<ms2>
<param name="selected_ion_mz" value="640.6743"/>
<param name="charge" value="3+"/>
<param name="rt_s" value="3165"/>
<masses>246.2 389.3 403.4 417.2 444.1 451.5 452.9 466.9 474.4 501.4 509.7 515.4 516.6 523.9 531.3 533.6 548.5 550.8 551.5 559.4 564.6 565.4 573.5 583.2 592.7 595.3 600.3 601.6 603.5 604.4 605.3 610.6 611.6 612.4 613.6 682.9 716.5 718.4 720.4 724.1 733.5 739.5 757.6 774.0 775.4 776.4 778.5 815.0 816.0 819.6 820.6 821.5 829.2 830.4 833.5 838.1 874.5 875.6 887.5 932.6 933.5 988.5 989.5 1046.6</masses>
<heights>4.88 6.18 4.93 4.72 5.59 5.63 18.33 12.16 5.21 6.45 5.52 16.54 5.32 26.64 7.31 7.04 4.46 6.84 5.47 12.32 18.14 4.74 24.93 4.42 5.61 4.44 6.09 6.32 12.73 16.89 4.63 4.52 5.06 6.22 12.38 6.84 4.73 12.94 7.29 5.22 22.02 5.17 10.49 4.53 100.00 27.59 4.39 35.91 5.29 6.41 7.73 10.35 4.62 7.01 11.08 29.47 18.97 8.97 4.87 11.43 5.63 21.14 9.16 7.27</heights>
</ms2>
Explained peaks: y7 (775.4), b15²⁺ (838.1), y7+i (776.4), b9²⁺ (523.9), b10²⁺ (573.5), y9 (988.5), y8 (874.5), y6 (718.4), y5 (603.5), b15³⁺ (559.4), b8²⁺ (466.9), b8 (932.6), b7 (833.5), y14²⁺ (757.6), y9+i (989.5), y8+i (875.6), b6 (720.4), b9 (1046.6), b3-H2O (389.3), b8+i (933.5), b13²⁺ (724.1), y4 (474.4), y2 (246.2), b16²⁺ (887.5), b7²⁺ (417.2)
Candidate: (fo)-IKHPSEIVNVGDEIDVK
Match confidence: low
Also possible: IK(fo)HPSEIVNVGDEIDVK [very low]; IKHPS(fo)EIVNVGDEIDVK [very low]
Localization is not certain.
Measured neutral mass: 1919.001 Da

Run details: Proteolysis: trypsin. Fragment tolerance: 0.5 m/z.